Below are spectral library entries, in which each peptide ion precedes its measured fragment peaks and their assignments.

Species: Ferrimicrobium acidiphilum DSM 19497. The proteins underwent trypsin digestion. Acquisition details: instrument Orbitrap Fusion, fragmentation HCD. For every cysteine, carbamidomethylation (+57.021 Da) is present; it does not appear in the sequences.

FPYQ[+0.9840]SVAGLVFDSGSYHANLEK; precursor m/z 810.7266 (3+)
1467.690 <19.8>
1436.737 <19.0>
1367.618 <73.0> y12
1325.635 <16.7> b12
1321.710 <16.1>
1278.627 <13.9>
1277.654 <13.2>
1222.624 <77.1>
1221.540 <69.1>
1220.555 <49.9> y11
1142.542 <14.0> b21^2
1133.564 <13.4>
1108.622 <14.7>
1107.595 <40.3>
1106.508 <49.3>
1105.522 <40.1> y10
1093.525 <61.0> y20^2
1063.552 <46.9> b10
1062.545 <19.8>
1047.547 <13.4>
1019.480 <29.8>
1018.495 <33.0> y9
1012.976 <14.6>
1011.988 <41.1> y19^2
1003.493 <18.0> y19-NH3^2
964.480 <63.7> b9
963.492 <46.9>
951.531 <100.0>
947.965 <59.9> y18^2 13C
947.467 <36.5> y18^2
903.954 <13.4> y17^2
874.444 <14.9> y7
854.417 <29.5> y16^2
851.398 <35.0> b8
850.408 <17.2>
818.904 <30.8> y15^2
805.394 <26.6>
804.721 <37.0> precursor-H2O^3
804.458 <17.1>
794.374 <13.1> b7
761.700 <69.3> y21^3
756.034 <15.5>
733.852 <20.3> y13^2
733.416 <13.2>
712.369 <17.3>
711.376 <24.4> y6
684.812 <42.3> y12^2 13C
684.316 <30.9> y12^2
670.335 <13.5>
611.267 <14.1>
574.322 <20.1> y5
558.259 <13.5>
553.761 <28.1>
553.268 <30.6> y10^2
537.238 <19.5> b4
408.193 <17.9> b3
390.167 <17.8> int. PYQ[+0.9840]
343.237 <17.6>
300.155 <29.1>
261.124 <13.4> int. PY
245.129 <19.4> b2
217.132 <24.2> a2
173.404 <51.7>
173.385 <56.9>
P(correct): 98%